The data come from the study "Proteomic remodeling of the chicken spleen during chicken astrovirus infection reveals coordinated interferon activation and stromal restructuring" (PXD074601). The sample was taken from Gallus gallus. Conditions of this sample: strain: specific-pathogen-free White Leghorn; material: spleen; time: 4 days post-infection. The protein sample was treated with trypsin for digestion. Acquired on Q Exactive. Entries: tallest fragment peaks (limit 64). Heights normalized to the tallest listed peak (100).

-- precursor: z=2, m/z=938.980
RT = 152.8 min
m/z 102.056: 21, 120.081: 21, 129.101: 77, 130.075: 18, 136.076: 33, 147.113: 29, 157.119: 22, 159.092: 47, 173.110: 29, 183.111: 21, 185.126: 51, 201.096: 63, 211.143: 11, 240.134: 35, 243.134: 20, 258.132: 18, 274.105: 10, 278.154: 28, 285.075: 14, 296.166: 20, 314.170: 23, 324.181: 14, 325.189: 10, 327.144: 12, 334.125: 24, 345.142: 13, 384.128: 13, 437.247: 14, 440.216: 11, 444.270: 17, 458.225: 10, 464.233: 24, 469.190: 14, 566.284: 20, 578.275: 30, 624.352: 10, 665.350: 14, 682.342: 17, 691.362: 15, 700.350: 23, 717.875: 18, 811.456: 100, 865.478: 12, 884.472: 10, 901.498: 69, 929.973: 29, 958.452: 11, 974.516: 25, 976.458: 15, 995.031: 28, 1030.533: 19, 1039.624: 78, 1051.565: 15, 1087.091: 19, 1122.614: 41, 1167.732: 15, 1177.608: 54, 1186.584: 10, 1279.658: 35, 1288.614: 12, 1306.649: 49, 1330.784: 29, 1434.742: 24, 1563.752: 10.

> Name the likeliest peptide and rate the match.
- EALEKEFEPLLNWMK - 0.98

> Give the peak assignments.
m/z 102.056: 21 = a1, 120.081: 21 = imm. F, 129.101: 77 = y1-H2O, 130.075: 18 = none, 136.076: 33 = none, 147.113: 29 = y1, 157.119: 22 = none, 159.092: 47 = imm. W, 173.110: 29 = none, 183.111: 21 = none, 185.126: 51 = none, 201.096: 63 = none, 211.143: 11 = none, 240.134: 35 = none, 243.134: 20 = none, 258.132: 18 = none, 274.105: 10 = none, 278.154: 28 = y2, 285.075: 14 = none, 296.166: 20 = none, 314.170: 23 = b3, 324.181: 14 = none, 325.189: 10 = none, 327.144: 12 = none, 334.125: 24 = none, 345.142: 13 = none, 384.128: 13 = none, 437.247: 14 = none, 440.216: 11 = none, 444.270: 17 = none, 458.225: 10 = none, 464.233: 24 = y3, 469.190: 14 = none, 566.284: 20 = none, 578.275: 30 = y4, 624.352: 10 = internal PLLNW, 665.350: 14 = none, 682.342: 17 = b6-H2O, 691.362: 15 = y5, 700.350: 23 = b6, 717.875: 18 = y11^2, 811.456: 100 = none, 865.478: 12 = none, 884.472: 10 = y7-NH3, 901.498: 69 = y7, 929.973: 29 = p-H2O^2, 958.452: 11 = b8-H2O, 974.516: 25 = none, 976.458: 15 = b8, 995.031: 28 = none, 1030.533: 19 = y8, 1039.624: 78 = none, 1051.565: 15 = none, 1087.091: 19 = none, 1122.614: 41 = none, 1167.732: 15 = none, 1177.608: 54 = y9, 1186.584: 10 = b10, 1279.658: 35 = none, 1288.614: 12 = none, 1306.649: 49 = y10, 1330.784: 29 = none, 1434.742: 24 = y11, 1563.752: 10 = none.
Probable co-eluting peptide: LAC[+45.9877]YVTGFYPPEIEVK (2+, m/z 937.96): b3 334.125, y7 811.456, y8 974.516, y11 1279.658